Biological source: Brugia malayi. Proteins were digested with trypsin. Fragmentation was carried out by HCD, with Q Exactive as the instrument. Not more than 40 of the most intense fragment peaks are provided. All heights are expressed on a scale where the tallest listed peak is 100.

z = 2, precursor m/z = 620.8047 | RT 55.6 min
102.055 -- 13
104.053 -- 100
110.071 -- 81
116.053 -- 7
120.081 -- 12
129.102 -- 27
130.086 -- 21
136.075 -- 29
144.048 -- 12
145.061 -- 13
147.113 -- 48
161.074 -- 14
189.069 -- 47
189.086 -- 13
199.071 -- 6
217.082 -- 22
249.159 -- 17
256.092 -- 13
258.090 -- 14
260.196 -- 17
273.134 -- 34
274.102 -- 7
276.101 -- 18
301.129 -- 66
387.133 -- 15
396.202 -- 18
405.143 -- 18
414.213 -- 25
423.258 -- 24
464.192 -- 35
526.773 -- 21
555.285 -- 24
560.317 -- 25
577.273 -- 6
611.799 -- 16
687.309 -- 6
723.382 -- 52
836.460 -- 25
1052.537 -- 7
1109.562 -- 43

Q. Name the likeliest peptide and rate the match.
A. MGSEIYHYLK (0.99)

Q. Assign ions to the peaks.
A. {"147.11": "y1", "260.20": "y2", "423.26": "y3", "560.32": "y4", "723.38": "y5", "836.46": "y6", "1052.54": "y8", "526.77": "y8^2+", "1109.56": "y9", "555.29": "y9^2+", "189.07": "b2", "276.10": "b3", "405.14": "b4", "129.10": "y1-H2O", "130.09": "y1-NH3", "258.09": "b3-H2O", "387.13": "b4-H2O", "161.07": "a2", "611.80": "p-H2O^2+", "145.06": "int(GS)", "189.09": "int(SE-CO)", "199.07": "int(SE-H2O)", "217.08": "int(SE)", "256.09": "int(GSE-H2O)", "273.13": "int(YH-CO)", "274.10": "int(GSE)", "301.13": "int(YH)", "414.21": "int(IYH)", "464.19": "int(YHY)", "577.27": "int(IYHY)", "102.06": "imm E", "104.05": "imm M", "110.07": "imm H", "136.08": "imm Y"}

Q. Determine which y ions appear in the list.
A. y1, y2, y3, y4, y5, y6, y8 and y9.

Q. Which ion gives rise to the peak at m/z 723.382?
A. mz=723.382; ion=y5; description=the last 5 residues (YHYLK), charge 1+

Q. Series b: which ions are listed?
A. b2, b3 and b4.